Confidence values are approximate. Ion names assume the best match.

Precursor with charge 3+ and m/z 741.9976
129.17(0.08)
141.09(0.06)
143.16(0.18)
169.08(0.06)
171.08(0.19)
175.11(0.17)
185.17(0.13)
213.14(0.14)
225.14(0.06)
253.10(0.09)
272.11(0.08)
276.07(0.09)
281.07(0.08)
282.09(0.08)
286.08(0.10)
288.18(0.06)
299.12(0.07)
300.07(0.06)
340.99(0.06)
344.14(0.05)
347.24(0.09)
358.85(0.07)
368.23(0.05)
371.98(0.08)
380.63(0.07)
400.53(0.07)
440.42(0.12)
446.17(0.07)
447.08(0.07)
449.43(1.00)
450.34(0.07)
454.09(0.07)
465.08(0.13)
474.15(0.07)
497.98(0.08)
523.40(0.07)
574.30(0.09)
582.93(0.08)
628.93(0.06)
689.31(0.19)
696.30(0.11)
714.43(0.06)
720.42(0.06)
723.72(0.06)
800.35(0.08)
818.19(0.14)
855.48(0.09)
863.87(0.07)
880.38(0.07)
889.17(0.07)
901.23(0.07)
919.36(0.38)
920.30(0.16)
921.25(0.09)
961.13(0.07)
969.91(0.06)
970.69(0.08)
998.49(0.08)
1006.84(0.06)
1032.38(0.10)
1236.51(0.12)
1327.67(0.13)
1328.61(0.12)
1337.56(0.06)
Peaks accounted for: 175.11: y1, 276.07: y2, 347.24: y3, 446.17: y4, 689.31: y5, 818.19: y6, 919.36: y7, 1032.38: y8, 1236.51: y10, 1337.56: y11, 863.87: y14^2+, 969.91: y16^2+, 171.08: b2, 286.08: b3, 523.40: b10^2+, 800.35: y6-18, 143.16: a2, 920.30: y7 M+1
Assignment: VADPDHDHTGFLTEY[+79.9663]VATR (99%)
Modifications: phosphorylation on Y15 | Formula: C94H139N26O35P | Theoretical neutral mass: 2222.9634 Da | Bond coverage: 14 of 18 | Source protein: Mitogen-activated protein kinase 1 (Mapk1, P63085) | Residues: 171-189 | Taxon: Mus musculus | Neutral mass: 2222.971 Da | Residues the ladder does not order: V1-A2, P4-D5, H6-H8

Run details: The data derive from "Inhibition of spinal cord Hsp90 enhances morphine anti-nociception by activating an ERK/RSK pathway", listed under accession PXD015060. Species of origin: Mus musculus. The sample: material: spinal cord lysate; extract: SDS-PAGE gel slice, in-gel trypsin digest. Data were collected on Orbitrap Fusion Lumos. The fragment scans are low resolution (about ±0.5 m/z).